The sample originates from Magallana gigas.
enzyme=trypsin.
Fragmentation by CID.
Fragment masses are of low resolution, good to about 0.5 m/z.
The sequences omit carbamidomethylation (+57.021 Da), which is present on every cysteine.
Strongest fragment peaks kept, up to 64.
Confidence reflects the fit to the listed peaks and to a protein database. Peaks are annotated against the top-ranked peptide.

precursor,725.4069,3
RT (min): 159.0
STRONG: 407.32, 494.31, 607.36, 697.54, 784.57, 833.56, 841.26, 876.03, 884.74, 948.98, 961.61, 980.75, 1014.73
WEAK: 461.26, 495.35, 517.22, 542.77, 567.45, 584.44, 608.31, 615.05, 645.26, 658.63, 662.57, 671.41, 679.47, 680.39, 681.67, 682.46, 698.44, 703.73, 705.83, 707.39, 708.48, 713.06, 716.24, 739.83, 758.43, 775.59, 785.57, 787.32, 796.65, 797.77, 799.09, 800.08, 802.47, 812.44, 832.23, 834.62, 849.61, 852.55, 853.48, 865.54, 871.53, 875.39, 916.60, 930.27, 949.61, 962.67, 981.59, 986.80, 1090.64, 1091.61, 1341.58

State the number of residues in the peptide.
19 residues in total.

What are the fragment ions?
m/z 407.32: y3
m/z 494.31: y4
m/z 607.36: y5
m/z 833.56: y7
m/z 961.61: y8
m/z 1090.64: y9
m/z 739.83: y13^2+
m/z 852.55: y15^2+
m/z 916.60: y16^2+
m/z 980.75: y17^2+
m/z 584.44: b5
m/z 697.54: b6
m/z 812.44: b7
m/z 542.77: b10^2+
m/z 1341.58: b12
m/z 671.41: b12^2+
m/z 784.57: b14^2+
m/z 841.26: b15^2+
m/z 884.74: b16^2+
m/z 1014.73: b18^2+
m/z 567.45: b5-NH3
m/z 679.47: b6-H2O
m/z 662.57: b12-H2O^2+
m/z 775.59: b14-H2O^2+
m/z 948.98: b17-H2O^2+
m/z 871.53: a8
m/z 495.35: y4 13C
m/z 608.31: y5 13C
m/z 698.44: b6 13C
m/z 834.62: y7 13C
m/z 962.67: y8 13C
m/z 1091.61: y9 13C

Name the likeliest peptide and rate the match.
TIQQLLDSNAEQLLISFIK, confident, 99%

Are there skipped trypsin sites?
It has none.